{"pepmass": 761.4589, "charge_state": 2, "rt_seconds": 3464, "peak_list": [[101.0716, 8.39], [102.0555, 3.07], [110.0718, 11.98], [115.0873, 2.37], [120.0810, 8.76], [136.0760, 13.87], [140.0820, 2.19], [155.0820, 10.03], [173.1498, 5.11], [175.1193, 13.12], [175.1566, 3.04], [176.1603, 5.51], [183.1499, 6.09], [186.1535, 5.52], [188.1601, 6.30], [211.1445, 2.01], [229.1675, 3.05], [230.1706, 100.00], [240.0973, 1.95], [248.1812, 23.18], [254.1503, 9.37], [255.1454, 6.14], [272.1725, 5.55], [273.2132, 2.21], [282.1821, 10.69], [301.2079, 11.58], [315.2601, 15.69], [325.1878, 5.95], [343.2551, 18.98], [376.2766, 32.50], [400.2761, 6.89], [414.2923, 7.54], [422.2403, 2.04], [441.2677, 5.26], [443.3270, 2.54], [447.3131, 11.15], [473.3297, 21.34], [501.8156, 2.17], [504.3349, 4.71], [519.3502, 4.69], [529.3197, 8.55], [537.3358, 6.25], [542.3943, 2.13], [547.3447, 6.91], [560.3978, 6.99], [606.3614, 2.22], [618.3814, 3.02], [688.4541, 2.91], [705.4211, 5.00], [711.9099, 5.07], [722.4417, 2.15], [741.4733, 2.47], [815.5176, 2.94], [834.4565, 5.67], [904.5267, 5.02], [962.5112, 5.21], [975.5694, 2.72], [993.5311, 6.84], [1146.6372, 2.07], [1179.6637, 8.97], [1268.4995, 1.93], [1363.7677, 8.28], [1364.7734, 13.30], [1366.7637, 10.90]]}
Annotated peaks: y1 at 376.2766, y2 at 447.3131, y3 at 560.3978, y4 at 688.4541, y6 at 904.5267, y7 at 975.5694, y9 at 1179.6637, b1 at 343.2551, b2 at 400.2761, b3 at 547.3447, b4 at 618.3814, b6 at 834.4565, b7 at 962.5112, b9 at 1146.6372, a1 at 315.2601, a3 at 519.3502, Imm-Q at 101.0716, Imm-E at 102.0555, Imm-F at 120.0810, tag ion at 230.1706
Interpretation: [TMT6plex]-IGFASEQLAK[TMT6plex]
Reliability: very strong
Formula: C64[13C]8H118N14[15N]2O19; Explained intensity: 47%; Bond coverage: 8 of 9; Source protein: Tumor suppressor candidate 3 (TUSC3, A0A669DI17); Organism: Oreochromis niloticus; Precursor neutral mass: 1520.903 Da

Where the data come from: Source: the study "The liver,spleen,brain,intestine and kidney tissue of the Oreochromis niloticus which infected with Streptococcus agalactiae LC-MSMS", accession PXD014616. Material from Oreochromis niloticus niloticus was analysed. Conditions of this sample: fraction: 5. The digesting enzyme was trypsin. Mass spectrometer: Q Exactive. Fragmentation method: HCD.